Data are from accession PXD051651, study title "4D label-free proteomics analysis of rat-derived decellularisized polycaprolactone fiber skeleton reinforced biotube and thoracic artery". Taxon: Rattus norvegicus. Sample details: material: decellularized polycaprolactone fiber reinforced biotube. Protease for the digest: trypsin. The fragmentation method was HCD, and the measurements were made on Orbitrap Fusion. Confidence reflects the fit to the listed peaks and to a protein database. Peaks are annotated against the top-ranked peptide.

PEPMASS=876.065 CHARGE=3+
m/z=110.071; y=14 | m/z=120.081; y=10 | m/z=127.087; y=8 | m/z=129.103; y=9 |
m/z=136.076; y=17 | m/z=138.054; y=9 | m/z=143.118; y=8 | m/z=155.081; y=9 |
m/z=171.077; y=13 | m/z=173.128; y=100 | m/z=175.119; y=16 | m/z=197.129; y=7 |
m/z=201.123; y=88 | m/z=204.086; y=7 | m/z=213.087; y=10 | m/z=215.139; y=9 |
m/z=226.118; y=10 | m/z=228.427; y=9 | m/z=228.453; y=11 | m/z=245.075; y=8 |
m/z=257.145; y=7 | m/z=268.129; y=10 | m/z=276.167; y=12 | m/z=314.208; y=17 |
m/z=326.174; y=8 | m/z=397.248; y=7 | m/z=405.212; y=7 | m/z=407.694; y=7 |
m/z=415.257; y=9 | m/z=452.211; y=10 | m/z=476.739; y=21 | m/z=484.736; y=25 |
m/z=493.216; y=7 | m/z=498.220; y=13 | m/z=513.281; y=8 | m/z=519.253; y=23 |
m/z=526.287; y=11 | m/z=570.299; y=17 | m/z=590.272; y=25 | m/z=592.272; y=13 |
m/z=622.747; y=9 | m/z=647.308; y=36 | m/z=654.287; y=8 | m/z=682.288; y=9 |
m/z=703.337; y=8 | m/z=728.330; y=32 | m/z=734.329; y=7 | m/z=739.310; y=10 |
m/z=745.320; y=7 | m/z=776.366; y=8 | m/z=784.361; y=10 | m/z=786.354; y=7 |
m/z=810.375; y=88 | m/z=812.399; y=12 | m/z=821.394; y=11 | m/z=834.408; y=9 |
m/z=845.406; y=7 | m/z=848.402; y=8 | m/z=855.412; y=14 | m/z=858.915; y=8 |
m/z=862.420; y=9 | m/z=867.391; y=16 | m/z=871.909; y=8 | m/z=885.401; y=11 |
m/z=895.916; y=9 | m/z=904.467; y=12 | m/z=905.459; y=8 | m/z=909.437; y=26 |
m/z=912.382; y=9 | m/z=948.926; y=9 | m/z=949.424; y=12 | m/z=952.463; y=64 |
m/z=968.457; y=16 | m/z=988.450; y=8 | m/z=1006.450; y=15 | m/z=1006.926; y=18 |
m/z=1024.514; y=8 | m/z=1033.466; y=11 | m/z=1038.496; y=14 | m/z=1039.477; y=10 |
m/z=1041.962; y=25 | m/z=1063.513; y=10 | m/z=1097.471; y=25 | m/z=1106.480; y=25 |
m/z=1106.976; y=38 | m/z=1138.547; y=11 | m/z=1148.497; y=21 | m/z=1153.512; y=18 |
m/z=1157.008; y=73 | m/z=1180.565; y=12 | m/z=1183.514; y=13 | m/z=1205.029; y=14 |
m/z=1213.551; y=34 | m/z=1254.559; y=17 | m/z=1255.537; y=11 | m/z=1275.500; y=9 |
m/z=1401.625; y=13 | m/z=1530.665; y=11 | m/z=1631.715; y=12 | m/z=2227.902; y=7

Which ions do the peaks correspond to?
[(175.119, "y1"), (276.167, "y2"), (405.212, "y3"), (519.253, "y4"), (647.308, "y5"), (810.375, "y6"), (909.437, "y7"), (1038.496, "y8"), (1153.512, "y9"), (1254.559, "y10"), (1401.625, "y11"), (1530.665, "y12"), (1631.715, "y13"), (948.926, "y16++"), (1006.450, "y17++"), (1041.962, "y18++"), (1106.480, "y19++"), (1157.008, "y20++"), (1213.551, "y21++"), (201.123, "b2"), (314.208, "b3"), (415.257, "b4"), (1097.471, "y19-H2O++"), (1148.497, "y20-NH3++"), (1205.029, "y21-NH3++"), (397.248, "b4-H2O"), (526.287, "b5-H2O"), (728.330, "b14-H2O++"), (173.128, "a2"), (197.129, "internal LT-H2O"), (215.139, "internal LT"), (245.075, "internal DE"), (110.071, "immonium H"), (120.081, "immonium F"), (136.076, "immonium Y"), (949.424, "y16++ isotope"), (1106.976, "y19++ isotope")]

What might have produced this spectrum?
SLLTEADAGHTEFTDEVYQNETR - almost certain, 99%

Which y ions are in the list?
y1, y2, y3, y4, y5, y6, y7, y8, y9, y10, y11, y12, y13, y16, y17, y18, y19, y20 and y21.

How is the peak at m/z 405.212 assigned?
The m/z 405.212 peak is y3, meaning the last 3 residues (ETR), charge 1+.

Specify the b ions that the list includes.
b2, b3 and b4.